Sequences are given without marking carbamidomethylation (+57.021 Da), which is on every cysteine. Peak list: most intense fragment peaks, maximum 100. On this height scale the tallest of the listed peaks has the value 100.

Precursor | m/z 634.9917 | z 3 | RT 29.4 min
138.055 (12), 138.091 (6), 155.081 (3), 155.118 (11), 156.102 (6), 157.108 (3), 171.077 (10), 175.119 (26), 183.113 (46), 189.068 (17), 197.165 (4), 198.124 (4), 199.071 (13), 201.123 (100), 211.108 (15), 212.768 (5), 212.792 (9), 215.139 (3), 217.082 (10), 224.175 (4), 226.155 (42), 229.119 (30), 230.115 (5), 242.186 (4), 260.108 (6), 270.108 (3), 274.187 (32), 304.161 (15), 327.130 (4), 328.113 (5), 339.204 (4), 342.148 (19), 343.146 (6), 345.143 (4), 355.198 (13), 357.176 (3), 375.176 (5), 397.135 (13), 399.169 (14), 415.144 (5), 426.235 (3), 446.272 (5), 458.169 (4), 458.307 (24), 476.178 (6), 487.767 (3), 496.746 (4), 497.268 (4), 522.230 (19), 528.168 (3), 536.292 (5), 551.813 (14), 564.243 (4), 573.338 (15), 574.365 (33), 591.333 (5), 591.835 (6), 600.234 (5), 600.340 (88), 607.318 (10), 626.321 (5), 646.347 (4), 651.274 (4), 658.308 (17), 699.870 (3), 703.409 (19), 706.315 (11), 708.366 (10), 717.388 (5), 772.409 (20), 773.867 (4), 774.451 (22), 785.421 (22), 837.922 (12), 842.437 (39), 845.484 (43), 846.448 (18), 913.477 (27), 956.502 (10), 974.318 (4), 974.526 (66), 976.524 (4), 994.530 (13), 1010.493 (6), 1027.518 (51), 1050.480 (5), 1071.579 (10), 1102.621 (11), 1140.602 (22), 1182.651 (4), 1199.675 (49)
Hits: {"EVMGATDPKEAAEGTIRK": "99%"}
Mods: none; Formula: C79H135N23O29S; Intensity explained: 52%; Bonds covered: 9 of 17; Precursor neutral mass: 1901.953 Da
Ion assignments: 189.068 [internal MG], 199.071 [internal TD-H2O], 201.123 [a2], 211.108 [b2-H2O], 215.139 [internal TI], 217.082 [internal TD], 226.155 [internal PK], 229.119 [b2], 230.115 [internal GAT], 260.108 [internal MGA], 342.148 [b3-H2O], 345.143 [internal GATD], 355.198 [internal PKE], 399.169 [b4-H2O], 426.235 [internal PKEA], 487.767 [y9 2+], 497.268 [internal PKEAA], 551.813 [y10 2+], 574.365 [y5], 591.333 [y11-H2O 2+], 591.835 [y11-H2O 2+ M+1], 600.340 [y11 2+], 699.870 [y13-NH3 2+], 703.409 [y6], 772.409 [y15 2+], 774.451 [y7], 837.922 [y16 2+], 845.484 [y8], 974.526 [y9], 1102.621 [y10], 1182.651 [y11-NH3], 1199.675 [y11]

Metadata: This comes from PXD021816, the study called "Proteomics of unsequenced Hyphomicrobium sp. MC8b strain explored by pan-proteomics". Biological source: Hyphomicrobium sp. MC8b. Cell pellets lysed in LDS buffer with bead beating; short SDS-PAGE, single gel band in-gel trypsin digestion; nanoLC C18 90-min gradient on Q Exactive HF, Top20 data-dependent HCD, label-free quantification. Conditions of this sample: strain: MC8b; material: cells; medium: mineral minimal medium; time: exponential phase; genome: PRJEB40967. Digestion protease: trypsin. Acquisition instrument: Q Exactive HF.